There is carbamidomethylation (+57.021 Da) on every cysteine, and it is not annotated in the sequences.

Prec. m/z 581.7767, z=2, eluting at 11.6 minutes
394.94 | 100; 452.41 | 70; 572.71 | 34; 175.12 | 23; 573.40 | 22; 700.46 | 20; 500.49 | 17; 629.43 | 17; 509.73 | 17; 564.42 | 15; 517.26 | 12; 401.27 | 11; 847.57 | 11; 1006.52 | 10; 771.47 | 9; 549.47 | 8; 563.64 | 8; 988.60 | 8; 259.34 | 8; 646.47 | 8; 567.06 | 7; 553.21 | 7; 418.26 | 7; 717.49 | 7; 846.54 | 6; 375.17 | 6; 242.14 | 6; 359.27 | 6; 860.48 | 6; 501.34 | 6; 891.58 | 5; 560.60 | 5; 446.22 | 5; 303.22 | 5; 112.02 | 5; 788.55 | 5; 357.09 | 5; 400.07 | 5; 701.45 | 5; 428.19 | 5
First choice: GSDDAAEVSRR (prob. 99%)
Molecular formula: C44H75N17O20; Calculated mass: 1161.5374 Da; Share of listed intensity explained: 72%; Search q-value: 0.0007; Precursor neutral mass: 1161.539 Da; Residues the ladder does not order: G1-S2, A6-R10
Annotated peaks: y1 175.12; y6 717.49; y6++ 359.27; y7 788.55; y7++ 394.94; y8++ 452.41; y9++ 509.73; b4 375.17; b5 446.22; b10 988.60; y3-NH3 401.27; y4-NH3 500.49; y5-NH3 629.43; y6-NH3 700.46; y7-NH3 771.47; b3-H2O 242.14; b4-H2O 357.09; b5-H2O 428.19; b6 or y4 517.26; precursor-H2O++ 572.71; y4-NH3 isotope 501.34; y6-NH3 isotope 701.45

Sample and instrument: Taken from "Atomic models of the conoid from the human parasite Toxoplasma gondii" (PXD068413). Taxonomy: Toxoplasma gondii. The digesting enzyme was trypsin. MS instrument: Orbitrap Eclipse. Low-resolution MS/MS; allow 0.5 m/z on fragment masses.